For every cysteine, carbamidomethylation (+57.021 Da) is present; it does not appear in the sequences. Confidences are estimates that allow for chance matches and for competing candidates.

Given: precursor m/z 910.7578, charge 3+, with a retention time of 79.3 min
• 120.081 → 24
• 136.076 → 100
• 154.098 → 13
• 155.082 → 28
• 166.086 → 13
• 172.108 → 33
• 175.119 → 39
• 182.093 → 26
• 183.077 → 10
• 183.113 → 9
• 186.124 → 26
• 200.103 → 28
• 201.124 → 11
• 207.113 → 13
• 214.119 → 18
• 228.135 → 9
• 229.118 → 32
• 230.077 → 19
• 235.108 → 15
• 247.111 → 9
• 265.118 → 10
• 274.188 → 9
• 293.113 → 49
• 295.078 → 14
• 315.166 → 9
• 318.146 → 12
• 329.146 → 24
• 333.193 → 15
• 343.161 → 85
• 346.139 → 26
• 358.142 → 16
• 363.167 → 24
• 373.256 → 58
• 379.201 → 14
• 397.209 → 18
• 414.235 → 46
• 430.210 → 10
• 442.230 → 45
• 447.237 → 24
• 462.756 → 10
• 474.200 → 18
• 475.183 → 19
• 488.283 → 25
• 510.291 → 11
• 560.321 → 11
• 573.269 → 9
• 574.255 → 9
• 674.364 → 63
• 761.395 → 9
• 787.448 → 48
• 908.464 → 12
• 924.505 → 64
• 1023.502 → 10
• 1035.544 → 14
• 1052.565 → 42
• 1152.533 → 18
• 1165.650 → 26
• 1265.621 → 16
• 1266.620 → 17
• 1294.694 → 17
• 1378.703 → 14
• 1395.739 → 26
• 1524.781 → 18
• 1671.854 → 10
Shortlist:
#1 QAYEVM(ox)M(ox)SSFETEIQHLWDVVR (0.99)
Mods: oxidation on M6 and oxidation on M7 | Elemental formula: C120H180N30O39S2 | Calculated monoisotopic mass: 2729.2465 Da | Mass error: +1.8 ppm | Share of listed intensity explained: 60% | From protein: Cytoplasmic filament protein A (cfpA, Q73PF7)
Assigned peaks: 120.081 F immonium; 136.076 Y immonium; 172.108 a2; 175.119 y1; 182.093 b2-H2O; 183.077 b2-NH3; 200.103 b2; 207.113 int. AY-CO; 235.108 int. AY; 247.111 int. VM(ox); 265.118 int. YE-CO; 274.188 y2; 293.113 int. YE; 295.078 int. M(ox)M(ox); 346.139 b3-NH3; 363.167 b3; 373.256 y3; 462.756 y7^2; 474.200 b4-H2O; 475.183 b4-NH3; 488.283 y4; 573.269 b5-H2O; 574.255 b5-NH3; 674.364 y5; 787.448 y6; 924.505 y7; 1035.544 y8-NH3; 1052.565 y8; 1165.650 y9; 1294.694 y10; 1378.703 y11-NH3; 1395.739 y11; 1524.781 y12; 1671.854 y13
Likely interfering peptide: LDNVIIEDFSNLNWK [z=2] - 229.118 b2; 333.193 y2; 343.161 b3; 442.230 b4; 447.237 y3; 560.321 y4; 761.395 y6; 908.464 y7; 1152.533 y9; 1265.621 y10

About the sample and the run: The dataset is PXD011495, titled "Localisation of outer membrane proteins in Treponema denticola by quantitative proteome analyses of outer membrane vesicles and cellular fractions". Organism: Treponema denticola ATCC 35405. Experimental condition: strain: ATCC 35405. Protease for the digest: trypsin. Instrument = Q Exactive; fragmentation = HCD.